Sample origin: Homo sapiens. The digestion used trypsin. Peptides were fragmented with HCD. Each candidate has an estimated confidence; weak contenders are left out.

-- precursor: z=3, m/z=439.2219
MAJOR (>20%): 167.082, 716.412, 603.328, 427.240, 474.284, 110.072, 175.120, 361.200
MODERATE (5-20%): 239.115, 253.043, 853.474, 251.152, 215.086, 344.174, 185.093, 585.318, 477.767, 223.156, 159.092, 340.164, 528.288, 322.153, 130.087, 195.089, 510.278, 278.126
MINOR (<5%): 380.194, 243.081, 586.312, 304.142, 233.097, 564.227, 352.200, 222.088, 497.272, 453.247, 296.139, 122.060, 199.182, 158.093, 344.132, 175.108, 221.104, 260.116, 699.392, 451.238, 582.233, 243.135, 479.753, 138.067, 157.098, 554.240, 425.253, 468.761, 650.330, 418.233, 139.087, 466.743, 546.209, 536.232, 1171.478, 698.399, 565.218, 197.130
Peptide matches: {"EMTTHLELWR": "high"}
PTMs: none | Chemical formula: C58H90N16O17S | Protein: Transmembrane channel-like protein 7 (TMC7, Q7Z402) | Residues: 137-146 | Species: Homo sapiens | Neutral mass: 1314.644 Da | Order not shown by the fragments: E1-M2
What each peak is:
immonium H	110.072
y1-NH3	158.093
immonium W	159.092
y1	175.120
int TH-H2O	221.104
int HL-CO	223.156
a2	233.097
int TH	239.115
b2-H2O	243.081
int LE	243.135
int HL	251.152
int TTH-H2O	322.153
int TTH	340.164
b3-H2O	344.132
y2-NH3	344.174
int THL	352.200
y2	361.200
int HLE	380.194
y6-H2O(2+)	418.233
y6(2+)	427.240
int TTHL	453.247
y7-H2O(2+)	468.761
y3	474.284
y7(2+)	477.767
y8(2+)	528.288
b5-H2O	582.233
y4-H2O	585.318
y4	603.328
y5-H2O	698.399
y5-NH3	699.392
y5	716.412
y6	853.474